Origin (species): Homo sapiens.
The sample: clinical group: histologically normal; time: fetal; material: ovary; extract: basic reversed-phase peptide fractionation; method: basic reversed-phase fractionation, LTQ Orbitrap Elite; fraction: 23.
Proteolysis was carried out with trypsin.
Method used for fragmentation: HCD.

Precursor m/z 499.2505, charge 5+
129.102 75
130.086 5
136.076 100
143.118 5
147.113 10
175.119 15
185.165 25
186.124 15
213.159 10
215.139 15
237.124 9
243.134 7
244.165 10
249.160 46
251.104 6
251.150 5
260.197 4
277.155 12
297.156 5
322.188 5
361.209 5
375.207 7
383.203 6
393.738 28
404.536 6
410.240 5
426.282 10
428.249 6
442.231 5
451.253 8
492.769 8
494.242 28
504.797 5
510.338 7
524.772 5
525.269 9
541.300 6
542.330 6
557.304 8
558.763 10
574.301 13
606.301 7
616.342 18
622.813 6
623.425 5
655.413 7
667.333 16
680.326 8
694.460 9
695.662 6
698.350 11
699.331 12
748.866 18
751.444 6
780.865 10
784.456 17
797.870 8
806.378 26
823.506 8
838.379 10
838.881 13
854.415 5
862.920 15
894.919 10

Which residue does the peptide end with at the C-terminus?
Arginine [R].

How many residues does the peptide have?
Peptide length = 20 residues.

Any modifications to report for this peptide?
Yes. The peptide carries the following: oxidation on M13.

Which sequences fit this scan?
1. IYLEGKIDYGEYM[+15.9949]DKNNVRR [99%]

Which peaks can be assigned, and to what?
imm(Y) 136.076 | y1 175.119 | a2 249.160 | b2 277.155 | y6 2+ 393.738 | y9 3+ 404.536 | internal LEGK 428.249 | y7 2+ 451.253 | y8-CH4SO 2+ 492.769 | y8 2+ 524.772 | y9-CH4SO 2+ 574.301 | y9 2+ 606.301 | y11-CH4SO 2+ 667.333 | y11 2+ 699.331 | y12-CH4SO 2+ 748.866 | y12 2+ 780.865 | y13-CH4SO 2+ 806.378 | y13 2+ 838.379 | y13 2+ 13C 838.881 | y14-CH4SO 2+ 862.920 | y14 2+ 894.919